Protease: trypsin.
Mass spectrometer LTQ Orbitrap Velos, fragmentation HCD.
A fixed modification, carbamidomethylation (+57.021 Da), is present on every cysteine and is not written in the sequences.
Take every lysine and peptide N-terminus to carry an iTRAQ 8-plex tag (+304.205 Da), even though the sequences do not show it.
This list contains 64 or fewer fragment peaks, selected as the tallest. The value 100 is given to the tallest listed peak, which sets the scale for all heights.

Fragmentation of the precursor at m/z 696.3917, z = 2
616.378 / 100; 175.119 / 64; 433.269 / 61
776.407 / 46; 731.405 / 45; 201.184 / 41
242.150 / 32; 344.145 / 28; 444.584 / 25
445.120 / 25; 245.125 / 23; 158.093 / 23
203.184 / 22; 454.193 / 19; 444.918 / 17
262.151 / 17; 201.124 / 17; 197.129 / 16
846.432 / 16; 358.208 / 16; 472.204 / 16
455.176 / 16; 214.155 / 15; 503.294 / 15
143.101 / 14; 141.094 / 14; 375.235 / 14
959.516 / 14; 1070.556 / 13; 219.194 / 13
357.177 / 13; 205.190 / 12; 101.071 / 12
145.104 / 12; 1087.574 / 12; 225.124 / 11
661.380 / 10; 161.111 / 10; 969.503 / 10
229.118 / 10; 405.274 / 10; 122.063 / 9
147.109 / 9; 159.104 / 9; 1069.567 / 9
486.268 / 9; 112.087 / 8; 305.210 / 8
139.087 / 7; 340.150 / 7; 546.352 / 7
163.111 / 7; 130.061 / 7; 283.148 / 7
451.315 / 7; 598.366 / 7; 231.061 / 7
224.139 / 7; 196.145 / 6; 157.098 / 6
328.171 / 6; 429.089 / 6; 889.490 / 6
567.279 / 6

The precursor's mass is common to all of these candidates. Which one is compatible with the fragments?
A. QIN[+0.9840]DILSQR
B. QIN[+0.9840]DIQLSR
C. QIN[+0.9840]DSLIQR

QIN[+0.9840]DIQLSR, candidate B.

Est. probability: 99%
Peak identities: 616.38 = y5; 175.12 = y1; 433.27 = b1; 776.41 = b4; 731.41 = y6; 242.15 = int. IQ; 344.15 = int. IN[+0.9840]D; 245.13 = y2-NH3; 158.09 = y1-NH3; 262.15 = y2; 201.12 = int. LS; 846.43 = y7; 358.21 = y3-NH3; 472.20 = int. N[+0.9840]DIQ; 214.16 = int. IQ-CO; 503.29 = y4; 375.24 = y3; 959.52 = y8; 357.18 = int. DIQ; 101.07 = imm. Q; 661.38 = b3; 229.12 = int. IN[+0.9840]; 405.27 = a1; 486.27 = y4-NH3; 112.09 = imm. R-NH3; 305.21 = intact tag; 546.35 = b2; 598.37 = y5-H2O; 231.06 = int. N[+0.9840]D; 889.49 = b5